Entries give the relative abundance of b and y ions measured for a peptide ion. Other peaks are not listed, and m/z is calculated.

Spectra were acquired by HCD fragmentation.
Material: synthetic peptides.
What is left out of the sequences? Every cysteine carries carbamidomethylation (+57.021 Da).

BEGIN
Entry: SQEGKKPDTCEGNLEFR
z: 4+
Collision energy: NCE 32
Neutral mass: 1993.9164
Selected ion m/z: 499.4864
m/z | height | ion
161.597 | 2 | y2++
175.119 | 21 | y1+
216.098 | 42 | b2+
226.119 | 3 | y3++
282.661 | 5 | y4++
322.187 | 100 | y2+
345.140 | 11 | b3+
420.856 | 2 | b11+++
451.230 | 71 | y3+
489.230 | 3 | y12+++
564.314 | 41 | y4+
566.259 | 10 | b10++
630.780 | 8 | b11++
658.352 | 3 | b6+
659.291 | 13 | b12++
678.357 | 12 | y5+
716.312 | 34 | b13++
735.378 | 4 | y6+
870.432 | 2 | b8+
END

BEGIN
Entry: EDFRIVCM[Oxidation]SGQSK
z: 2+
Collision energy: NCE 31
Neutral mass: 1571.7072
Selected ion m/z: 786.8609
m/z | height | ion
147.113 | 20 | y1+
234.145 | 40 | y2+
419.225 | 9 | y4+
506.257 | 10 | y5+
548.246 | 7 | b4+
661.330 | 7 | b5+
664.826 | 100 | y11++
722.340 | 5 | y12++
760.399 | 30 | b6+
920.429 | 12 | b7+
1025.475 | 7 | y9+
1154.497 | 5 | b9+
1339.577 | 11 | b11+
END

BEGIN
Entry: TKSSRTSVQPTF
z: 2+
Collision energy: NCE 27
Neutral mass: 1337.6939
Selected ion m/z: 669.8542
m/z | height | ion
166.086 | 2 | y1+
230.150 | 6 | b2+
267.134 | 8 | y2+
317.182 | 1 | b3+
364.187 | 63 | y3+
424.235 | 1 | b8++
488.265 | 17 | b9++
492.245 | 4 | y4+
536.791 | 11 | b10++
560.315 | 1 | b5+
587.315 | 29 | b11++
619.330 | 2 | y11++
748.395 | 2 | b7+
847.463 | 14 | b8+
975.522 | 100 | b9+
1022.527 | 2 | y9+
1109.559 | 18 | y10+
END

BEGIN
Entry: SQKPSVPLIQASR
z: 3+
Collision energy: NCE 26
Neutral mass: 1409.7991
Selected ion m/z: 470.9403
m/z | height | ion
175.119 | 7 | y1+
216.098 | 8 | b2+
231.127 | 4 | y4++
262.151 | 8 | y2+
287.669 | 11 | y5++
314.177 | 3 | b6++
333.188 | 27 | y3+
344.193 | 2 | b3+
362.703 | 23 | b7++
392.737 | 100 | y7++
419.245 | 12 | b8++
441.246 | 4 | b4+
461.247 | 89 | y4+
475.787 | 4 | b9++
528.278 | 5 | b5+
574.331 | 69 | y5+
575.335 | 18 | b11++
598.362 | 9 | y11++
627.346 | 46 | b6+
687.415 | 19 | y6+
784.468 | 23 | y7+
837.483 | 30 | b8+
950.567 | 3 | b9+
END

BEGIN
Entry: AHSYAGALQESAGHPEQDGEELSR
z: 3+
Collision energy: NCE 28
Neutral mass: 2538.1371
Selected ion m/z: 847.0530
m/z | height | ion
175.119 | 3 | y1+
209.103 | 100 | b2+
262.151 | 2 | y2+
296.135 | 26 | b3+
375.235 | 4 | y3+
386.193 | 1 | b8++
459.199 | 7 | b4+
504.278 | 4 | y4+
514.743 | 1 | b10++
530.236 | 13 | b5+
558.259 | 1 | b11++
580.265 | 8 | y10++
587.257 | 3 | b6+
622.289 | 1 | b13++
633.320 | 1 | y5+
648.794 | 4 | y11++
658.294 | 6 | b7+
677.305 | 6 | y12++
690.342 | 14 | y6+
690.818 | 8 | b14++
712.824 | 2 | y13++
739.345 | 1 | b15++
756.340 | 4 | y14++
771.378 | 4 | b8+
803.866 | 1 | b16++
805.369 | 3 | y7+
820.861 | 3 | y15++
867.895 | 1 | b17++
884.890 | 5 | y16++
899.437 | 1 | b9+
925.409 | 1 | b18++
933.427 | 4 | y8+
941.432 | 7 | y17++
976.951 | 4 | y18++
1005.462 | 21 | y19++
1018.441 | 1 | b20++
1028.480 | 1 | b10+
1040.980 | 17 | y20++
1062.470 | 2 | y9+
1082.962 | 1 | b21++
1115.512 | 1 | b11+
1122.512 | 18 | y21++
1159.523 | 36 | y10+
1166.028 | 49 | y22++
1186.549 | 1 | b12+
1243.570 | 3 | b13+
1296.582 | 2 | y11+
1353.603 | 4 | y12+
1380.629 | 1 | b14+
1424.640 | 1 | y13+
1511.672 | 2 | y14+
1640.715 | 1 | y15+
1768.773 | 1 | y16+
END